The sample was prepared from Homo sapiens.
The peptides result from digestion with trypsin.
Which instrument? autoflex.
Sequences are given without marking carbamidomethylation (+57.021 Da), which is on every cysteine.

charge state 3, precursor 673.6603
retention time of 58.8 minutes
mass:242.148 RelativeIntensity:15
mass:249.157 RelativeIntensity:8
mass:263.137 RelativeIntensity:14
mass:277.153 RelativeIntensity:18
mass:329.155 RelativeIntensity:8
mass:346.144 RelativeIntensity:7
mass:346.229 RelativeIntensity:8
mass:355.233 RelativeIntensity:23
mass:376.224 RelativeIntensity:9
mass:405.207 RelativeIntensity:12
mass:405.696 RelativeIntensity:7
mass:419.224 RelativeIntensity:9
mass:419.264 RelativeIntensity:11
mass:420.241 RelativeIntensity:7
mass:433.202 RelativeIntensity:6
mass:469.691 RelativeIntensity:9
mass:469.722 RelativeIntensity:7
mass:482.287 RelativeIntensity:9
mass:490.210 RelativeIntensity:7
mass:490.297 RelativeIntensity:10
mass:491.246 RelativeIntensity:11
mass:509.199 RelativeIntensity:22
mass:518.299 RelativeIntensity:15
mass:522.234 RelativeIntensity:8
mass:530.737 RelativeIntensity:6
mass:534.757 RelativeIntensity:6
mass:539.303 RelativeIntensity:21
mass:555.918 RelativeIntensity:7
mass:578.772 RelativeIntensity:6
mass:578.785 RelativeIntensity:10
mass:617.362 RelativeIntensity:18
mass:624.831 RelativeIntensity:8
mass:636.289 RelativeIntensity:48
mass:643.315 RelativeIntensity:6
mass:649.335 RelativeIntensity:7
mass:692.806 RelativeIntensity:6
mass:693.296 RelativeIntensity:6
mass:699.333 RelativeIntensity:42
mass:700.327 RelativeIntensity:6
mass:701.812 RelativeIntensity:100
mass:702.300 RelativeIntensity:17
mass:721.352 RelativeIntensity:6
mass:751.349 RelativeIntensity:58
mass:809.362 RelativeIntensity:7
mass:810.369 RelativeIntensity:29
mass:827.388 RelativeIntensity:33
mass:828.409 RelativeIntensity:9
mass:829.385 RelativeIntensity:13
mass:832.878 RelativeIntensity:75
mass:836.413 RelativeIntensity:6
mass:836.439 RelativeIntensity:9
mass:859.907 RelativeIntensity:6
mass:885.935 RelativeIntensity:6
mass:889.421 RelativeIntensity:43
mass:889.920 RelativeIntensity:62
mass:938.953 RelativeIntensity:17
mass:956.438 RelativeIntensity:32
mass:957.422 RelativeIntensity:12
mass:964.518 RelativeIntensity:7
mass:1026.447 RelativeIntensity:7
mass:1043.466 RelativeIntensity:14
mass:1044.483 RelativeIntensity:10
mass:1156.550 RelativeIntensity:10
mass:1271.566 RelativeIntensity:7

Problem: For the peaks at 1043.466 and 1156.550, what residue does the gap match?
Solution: Observed 113.084, residue mass 113.084, matched to leucine or isoleucine (L/I).

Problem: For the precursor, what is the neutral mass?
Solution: 2017.959 Da. Working: subtract the proton mass 1.00728 from the m/z, then multiply by 3.

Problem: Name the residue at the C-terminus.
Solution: R, arginine.

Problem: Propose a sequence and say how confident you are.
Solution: {"AAVLYVMDLSEQCGHGLR": "secure, 99%"}

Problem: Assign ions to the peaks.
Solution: 242.148 b3; 249.157 LY-CO internal; 263.137 YV internal; 277.153 LY internal; 346.144 VMD internal; 355.233 b4; 376.224 VLY internal; 469.722 y8-H2O^2; 482.287 y4; 518.299 b5; 522.234 y9^2; 539.303 y5; 578.785 y10^2; 617.362 b6; 636.289 y11^2; 692.806 y12-H2O^2; 693.296 y12-NH3^2; 699.333 y6; 701.812 y12^2; 751.349 y13^2; 810.369 y7-NH3; 827.388 y7; 829.385 b15-NH3^2; 832.878 y14^2; 889.421 y15^2; 889.920 y15^2 isotope; 938.953 y16^2; 956.438 y8; 1026.447 y9-NH3; 1043.466 y9; 1156.550 y10; 1271.566 y11

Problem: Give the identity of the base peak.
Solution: m/z 701.812 is assigned as y12^2, that is, the last 12 residues (MDLSEQCGHGLR), charge 2+.